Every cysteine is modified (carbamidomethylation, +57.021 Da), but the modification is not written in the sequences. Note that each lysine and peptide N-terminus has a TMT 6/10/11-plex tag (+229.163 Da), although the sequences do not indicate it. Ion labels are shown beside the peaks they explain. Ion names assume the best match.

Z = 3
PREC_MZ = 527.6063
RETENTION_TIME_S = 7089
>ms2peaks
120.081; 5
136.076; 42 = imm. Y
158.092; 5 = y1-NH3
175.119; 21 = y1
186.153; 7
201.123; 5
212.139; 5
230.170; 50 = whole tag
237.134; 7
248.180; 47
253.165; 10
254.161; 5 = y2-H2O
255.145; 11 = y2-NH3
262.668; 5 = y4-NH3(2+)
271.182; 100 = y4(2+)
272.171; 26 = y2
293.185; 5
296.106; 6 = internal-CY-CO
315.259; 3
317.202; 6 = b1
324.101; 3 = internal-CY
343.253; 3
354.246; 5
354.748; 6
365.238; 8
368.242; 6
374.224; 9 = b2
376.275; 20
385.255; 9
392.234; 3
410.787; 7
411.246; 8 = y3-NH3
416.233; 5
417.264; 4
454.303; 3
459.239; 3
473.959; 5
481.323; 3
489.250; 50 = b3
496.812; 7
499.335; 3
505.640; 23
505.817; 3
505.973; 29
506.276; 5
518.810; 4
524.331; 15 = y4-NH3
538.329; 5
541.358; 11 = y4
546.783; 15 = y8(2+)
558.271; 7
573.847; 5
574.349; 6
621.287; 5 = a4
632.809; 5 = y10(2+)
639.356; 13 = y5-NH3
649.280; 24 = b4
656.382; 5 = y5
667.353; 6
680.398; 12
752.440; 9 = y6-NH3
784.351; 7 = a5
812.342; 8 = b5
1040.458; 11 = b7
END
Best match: SGN(deam)CYLDIRPR [99%]
Precursor mass error: -0.6 ppm; Intensity explained: 62%; Bonds covered: 9 of 10; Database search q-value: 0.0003; Source protein: Fibrillin-1 (FBN1, P35555); Protein's organism: Homo sapiens; Observed mass: 1579.797 Da; Order not fixed by the main ion series: I8-R9

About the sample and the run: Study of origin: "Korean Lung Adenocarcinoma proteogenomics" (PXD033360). The biological material was derived from Homo sapiens. The sample: material: lung tissue; clinical group: never-smoker lung adenocarcinoma without EGFR or ALK alteration; extract: tryptic peptides, high-pH reversed-phase fraction, global proteome; fraction: 10. Peptides were produced with trypsin as the protease. Which instrument and fragmentation? Q Exactive and HCD.